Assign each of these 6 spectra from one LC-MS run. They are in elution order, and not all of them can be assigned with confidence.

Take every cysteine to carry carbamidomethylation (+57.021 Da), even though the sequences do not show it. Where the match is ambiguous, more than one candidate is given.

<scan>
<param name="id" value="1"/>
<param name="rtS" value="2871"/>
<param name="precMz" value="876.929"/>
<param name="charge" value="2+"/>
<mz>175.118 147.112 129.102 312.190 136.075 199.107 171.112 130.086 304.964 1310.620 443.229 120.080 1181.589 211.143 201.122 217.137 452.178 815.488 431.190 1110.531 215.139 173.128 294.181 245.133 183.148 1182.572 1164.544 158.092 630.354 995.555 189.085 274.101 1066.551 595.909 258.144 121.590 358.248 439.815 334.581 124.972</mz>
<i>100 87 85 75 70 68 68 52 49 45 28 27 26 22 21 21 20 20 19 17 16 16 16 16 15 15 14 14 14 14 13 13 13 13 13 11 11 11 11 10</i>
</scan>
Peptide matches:
#1 TPLMEAAENNHLDAVK - 90%
Assigned peaks: 147.112 y1, 1181.589 y11, 1310.620 y12, 199.107 b2, 312.190 b3, 443.229 b4, 129.102 y1-H2O, 130.086 y1-NH3, 294.181 b3-H2O, 171.112 a2, 183.148 int. PL-CO, 211.143 int. PL, 217.137 int. LM-CO, 245.133 int. LM

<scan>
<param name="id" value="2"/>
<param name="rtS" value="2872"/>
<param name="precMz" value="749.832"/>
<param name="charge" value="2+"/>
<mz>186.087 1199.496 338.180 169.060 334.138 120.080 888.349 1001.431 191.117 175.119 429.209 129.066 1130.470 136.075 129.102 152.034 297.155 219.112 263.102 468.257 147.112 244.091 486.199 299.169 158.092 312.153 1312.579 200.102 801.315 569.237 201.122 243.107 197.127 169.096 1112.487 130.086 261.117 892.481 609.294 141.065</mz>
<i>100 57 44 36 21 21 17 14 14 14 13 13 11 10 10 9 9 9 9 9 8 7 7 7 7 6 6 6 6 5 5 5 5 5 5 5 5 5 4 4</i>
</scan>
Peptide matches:
#1 GMPTGEAM(ox)VAFESR - 60%
Assigned peaks: 175.119 y1, 609.294 y5, 1112.487 y10, 158.092 y1-NH3, 120.080 immonium F

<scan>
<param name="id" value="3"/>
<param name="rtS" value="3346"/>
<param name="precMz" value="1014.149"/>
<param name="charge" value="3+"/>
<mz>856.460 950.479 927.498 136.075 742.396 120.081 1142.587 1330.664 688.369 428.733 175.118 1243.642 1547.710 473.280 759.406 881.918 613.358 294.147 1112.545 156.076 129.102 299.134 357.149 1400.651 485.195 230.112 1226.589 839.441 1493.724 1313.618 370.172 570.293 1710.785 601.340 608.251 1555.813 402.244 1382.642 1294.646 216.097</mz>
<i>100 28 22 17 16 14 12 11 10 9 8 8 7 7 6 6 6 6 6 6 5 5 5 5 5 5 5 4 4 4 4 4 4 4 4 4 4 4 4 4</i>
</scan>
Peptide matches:
#1 KLELEEPDSANSSFYSTQSAPASQANLR - 99%
Assigned peaks: 175.118 y1, 402.244 y3, 473.280 y4, 601.340 y5, 688.369 y6, 759.406 y7, 856.460 y8, 428.733 y8++, 927.498 y9, 1142.587 y11, 1243.642 y12, 1330.664 y13, 1493.724 y14, 613.358 b5, 742.396 b6, 839.441 b7, 1112.545 b10, 1226.589 b11, 1313.618 b12, 1400.651 b13, 1547.710 b14, 1710.785 b15, 1382.642 b13-H2O, 216.097 int. QS, 230.112 int. TQ, 485.195 int. PDSAN, 120.081 immonium F, 136.075 immonium Y

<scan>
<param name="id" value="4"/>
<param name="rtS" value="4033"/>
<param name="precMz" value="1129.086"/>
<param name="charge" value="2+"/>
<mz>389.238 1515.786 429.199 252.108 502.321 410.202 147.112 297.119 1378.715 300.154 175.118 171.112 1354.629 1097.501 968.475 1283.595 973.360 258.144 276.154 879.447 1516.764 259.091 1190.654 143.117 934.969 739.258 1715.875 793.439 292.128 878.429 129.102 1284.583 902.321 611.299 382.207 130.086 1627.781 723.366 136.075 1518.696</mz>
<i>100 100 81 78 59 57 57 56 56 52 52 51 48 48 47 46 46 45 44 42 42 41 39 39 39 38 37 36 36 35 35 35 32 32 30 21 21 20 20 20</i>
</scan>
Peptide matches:
#1 GLEEITVHNKDEVYQILEK - 99%
Assigned peaks: 147.112 y1, 276.154 y2, 389.238 y3, 502.321 y4, 793.439 y6, 1378.715 y11, 1515.786 y12, 1715.875 y14, 171.112 b2, 300.154 b3, 429.199 b4, 879.447 b8, 1627.781 b14, 878.429 b15++, 934.969 b16++, 129.102 y1-H2O, 130.086 y1-NH3, 258.144 y2-H2O, 143.117 a2, 252.108 int. HN, 259.091 int. EE, 292.128 int. YQ, 136.075 immonium Y

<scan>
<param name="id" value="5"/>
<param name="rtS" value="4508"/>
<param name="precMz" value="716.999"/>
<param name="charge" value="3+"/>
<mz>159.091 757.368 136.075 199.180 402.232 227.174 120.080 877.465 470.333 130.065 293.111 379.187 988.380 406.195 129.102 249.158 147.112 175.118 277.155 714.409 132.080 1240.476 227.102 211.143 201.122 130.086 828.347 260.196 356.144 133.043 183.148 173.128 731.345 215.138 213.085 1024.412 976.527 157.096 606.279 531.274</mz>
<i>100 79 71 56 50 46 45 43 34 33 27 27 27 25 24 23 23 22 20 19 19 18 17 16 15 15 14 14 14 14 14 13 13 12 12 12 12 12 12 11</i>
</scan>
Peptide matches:
#1 NGMTVLMMGSADALPEEPSAK - 60%
Assigned peaks: 147.112 y1, 402.232 y4, 531.274 y5, 757.368 y7, 379.187 y7++, 129.102 y1-H2O, 130.086 y1-NH3, 201.122 y2-NH3, 356.144 int. PEE

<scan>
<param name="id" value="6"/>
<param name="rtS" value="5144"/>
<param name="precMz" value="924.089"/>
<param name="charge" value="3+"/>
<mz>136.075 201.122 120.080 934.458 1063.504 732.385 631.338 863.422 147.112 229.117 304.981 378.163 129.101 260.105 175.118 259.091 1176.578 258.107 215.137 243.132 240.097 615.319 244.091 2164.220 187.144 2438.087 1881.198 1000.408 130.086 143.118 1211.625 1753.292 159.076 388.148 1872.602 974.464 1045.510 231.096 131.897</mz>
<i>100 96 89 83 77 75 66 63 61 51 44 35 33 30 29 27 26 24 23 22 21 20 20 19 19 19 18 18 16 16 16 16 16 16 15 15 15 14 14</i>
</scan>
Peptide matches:
#1 MAGIEITEEMTMEQLEAMTGGEQLK - 90%
Assigned peaks: 147.112 y1, 631.338 y6, 732.385 y7, 863.422 y8, 934.458 y9, 1063.504 y10, 1176.578 y11, 260.105 b3, 615.319 b6, 129.101 y1-H2O, 130.086 y1-NH3, 244.091 int. GGE

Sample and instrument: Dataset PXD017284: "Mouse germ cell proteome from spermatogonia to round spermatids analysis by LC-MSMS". Organism: Mus musculus. Sample details: material: male germ cells; fraction: fraction 1. The enzyme used for digestion was trypsin. MS2 spectra: HCD, acquired on Q Exactive HF.